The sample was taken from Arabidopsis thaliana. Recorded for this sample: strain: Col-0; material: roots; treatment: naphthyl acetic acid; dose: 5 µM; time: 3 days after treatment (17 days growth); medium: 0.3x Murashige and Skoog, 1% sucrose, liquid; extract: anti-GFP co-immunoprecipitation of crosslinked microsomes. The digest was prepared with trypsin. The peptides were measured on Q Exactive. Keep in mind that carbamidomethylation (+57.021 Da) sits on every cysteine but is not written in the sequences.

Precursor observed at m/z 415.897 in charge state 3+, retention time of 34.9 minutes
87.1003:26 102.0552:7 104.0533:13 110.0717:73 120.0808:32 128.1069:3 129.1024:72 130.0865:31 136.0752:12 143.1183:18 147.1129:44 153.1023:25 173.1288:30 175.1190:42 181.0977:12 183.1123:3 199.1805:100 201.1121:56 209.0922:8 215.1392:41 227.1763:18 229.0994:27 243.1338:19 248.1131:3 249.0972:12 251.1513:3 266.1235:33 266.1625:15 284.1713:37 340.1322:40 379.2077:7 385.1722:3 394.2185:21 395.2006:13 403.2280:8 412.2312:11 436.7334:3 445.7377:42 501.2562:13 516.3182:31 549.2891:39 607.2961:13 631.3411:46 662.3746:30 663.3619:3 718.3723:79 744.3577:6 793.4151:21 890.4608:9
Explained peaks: {"y1 +K": 147.1129, "y2 +H": 284.1713, "y3 +Q": 412.2312, "y4 +H": 549.2891, "y5 +L": 662.3746, "y6 +M": 793.4151, "y7 +P": 890.4608, "y7^2": 445.7377, "b2 +LL": 227.1763, "y1-H2O": 129.1024, "y1-NH3": 130.0865, "y2-H2O": 266.1625, "y3-H2O": 394.2185, "y3-NH3": 395.2006, "y8-H2O^2": 501.2562, "a2": 199.1805, "int(LHQ)": 379.2077, "int(PMLHQH)": 744.3577, "immonium E": 102.0552, "immonium M": 104.0533, "immonium H": 110.0717}
Leading candidate: LLEPMLHQHK
Probability correct: 99%
Modifications: none; Bond coverage: 8 of 9; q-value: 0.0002